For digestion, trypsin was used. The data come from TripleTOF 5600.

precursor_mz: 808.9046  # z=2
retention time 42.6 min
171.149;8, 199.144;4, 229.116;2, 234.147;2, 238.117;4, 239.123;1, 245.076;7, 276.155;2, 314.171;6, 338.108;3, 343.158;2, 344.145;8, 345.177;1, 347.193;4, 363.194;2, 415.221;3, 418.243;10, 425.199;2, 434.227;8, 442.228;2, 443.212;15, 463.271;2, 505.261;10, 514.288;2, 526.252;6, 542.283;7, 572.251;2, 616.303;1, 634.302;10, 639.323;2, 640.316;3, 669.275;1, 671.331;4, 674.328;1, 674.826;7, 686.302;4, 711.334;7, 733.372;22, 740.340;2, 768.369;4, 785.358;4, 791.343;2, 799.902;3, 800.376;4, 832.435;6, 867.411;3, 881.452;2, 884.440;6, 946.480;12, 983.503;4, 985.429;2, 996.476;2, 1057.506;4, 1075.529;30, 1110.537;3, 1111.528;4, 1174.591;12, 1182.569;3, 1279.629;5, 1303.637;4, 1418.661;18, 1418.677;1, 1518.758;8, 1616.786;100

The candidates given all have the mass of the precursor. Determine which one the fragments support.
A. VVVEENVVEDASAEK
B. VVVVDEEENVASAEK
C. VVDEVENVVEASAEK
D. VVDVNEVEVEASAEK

The answer is C.

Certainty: secure, 99%
Annotated peaks: 276.155 y2, 347.193 y3, 434.227 y4, 505.261 y5, 634.302 y6, 733.372 y7, 832.435 y8, 946.480 y9, 1075.529 y10, 1174.591 y11, 1303.637 y12, 1418.661 y13, 199.144 b2, 314.171 b3, 443.212 b4, 542.283 b5, 671.331 b6, 785.358 b7, 884.440 b8, 983.503 b9, 616.303 y6-H2O, 1057.506 y10-H2O, 425.199 b4-H2O, 867.411 b8-NH3, 171.149 a2, 415.221 a4, 514.288 a5, 799.902 precursor-H2O++, 229.116 int. EV, 245.076 int. DE, 344.145 int. VDE, 442.228 int. VENV